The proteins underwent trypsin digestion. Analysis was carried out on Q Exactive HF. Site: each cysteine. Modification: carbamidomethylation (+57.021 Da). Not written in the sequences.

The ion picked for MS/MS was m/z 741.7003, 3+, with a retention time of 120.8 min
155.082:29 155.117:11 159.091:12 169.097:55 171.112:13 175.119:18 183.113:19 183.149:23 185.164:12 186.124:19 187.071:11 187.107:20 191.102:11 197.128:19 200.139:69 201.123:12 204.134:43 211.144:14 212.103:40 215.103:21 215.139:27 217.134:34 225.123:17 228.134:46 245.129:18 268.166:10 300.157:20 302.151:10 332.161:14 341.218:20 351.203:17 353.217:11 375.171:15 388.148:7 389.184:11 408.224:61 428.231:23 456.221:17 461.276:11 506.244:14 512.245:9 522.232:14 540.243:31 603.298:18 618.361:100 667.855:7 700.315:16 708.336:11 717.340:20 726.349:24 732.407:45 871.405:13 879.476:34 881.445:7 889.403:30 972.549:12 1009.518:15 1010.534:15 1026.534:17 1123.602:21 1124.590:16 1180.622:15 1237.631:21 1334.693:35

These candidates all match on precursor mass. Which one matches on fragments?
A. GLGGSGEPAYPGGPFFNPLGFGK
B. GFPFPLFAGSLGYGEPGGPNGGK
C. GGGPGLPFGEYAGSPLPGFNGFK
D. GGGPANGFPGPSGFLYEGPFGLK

It's A: GLGGSGEPAYPGGPFFNPLGFGK. In terms of matched b and y ions, the counts are 16 for A, 2 for B, 3 for C and 2 for D.

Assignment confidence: almost certain, 99%
Peak identities:
618.361 y6
200.139 a3
408.224 y4
169.097 PA internal
228.134 b3
732.407 y7
204.134 y2
212.103 NP internal
1334.693 y13
217.134 PF-CO internal
879.476 y8
540.243 b7-H2O
889.403 b10
155.082 PG internal
726.349 b9
183.149 PL-CO internal
1237.631 y12
1123.602 y10
187.107 y2-NH3
186.124 y2-H2O
245.129 PF internal
456.221 PGGPF internal
351.203 y3
1026.534 y9
1180.622 y11
1009.518 y9-NH3
211.144 PL internal
506.244 PFFN internal
332.161 PAY internal
171.112 b2
871.405 b10-H2O
187.071 GE internal
708.336 b9-H2O
389.184 AYPG internal
302.151 GPF internal
268.166 PLG internal
667.855 y13++